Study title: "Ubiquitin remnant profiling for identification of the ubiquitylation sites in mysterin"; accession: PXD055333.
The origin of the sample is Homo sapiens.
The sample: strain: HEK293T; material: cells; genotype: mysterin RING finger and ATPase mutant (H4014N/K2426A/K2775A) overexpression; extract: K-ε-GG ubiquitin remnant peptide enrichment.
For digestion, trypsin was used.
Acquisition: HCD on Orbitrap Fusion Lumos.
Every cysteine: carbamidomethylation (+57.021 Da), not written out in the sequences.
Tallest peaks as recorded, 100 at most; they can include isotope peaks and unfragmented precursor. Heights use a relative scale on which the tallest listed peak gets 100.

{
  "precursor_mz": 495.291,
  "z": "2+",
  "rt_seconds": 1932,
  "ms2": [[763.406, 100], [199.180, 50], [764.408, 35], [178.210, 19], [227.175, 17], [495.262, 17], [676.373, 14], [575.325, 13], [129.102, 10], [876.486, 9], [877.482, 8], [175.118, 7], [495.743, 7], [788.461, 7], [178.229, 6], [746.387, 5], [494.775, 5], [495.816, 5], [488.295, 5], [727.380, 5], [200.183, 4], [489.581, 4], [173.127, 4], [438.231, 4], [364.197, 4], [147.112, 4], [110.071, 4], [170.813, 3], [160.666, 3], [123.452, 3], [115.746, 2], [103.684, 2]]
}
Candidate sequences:
- LLSTSAK(+114.04)R (secure)
Monoisotopic mass: 988.5665 Da; Matched intensity: 68%; Cleavages seen: 6 of 7; From protein: Ubiquitin-conjugating enzyme E2 E1 (UBE2E1, P51965); Species: Homo sapiens
Fragment ions:
y1 175.118
a2 199.180
a2 isotope 200.183
b2 227.175
y3 488.295
y4 575.325
y5 676.373
y6 763.406
y6 isotope 764.408
y7 876.486
y7 isotope 877.482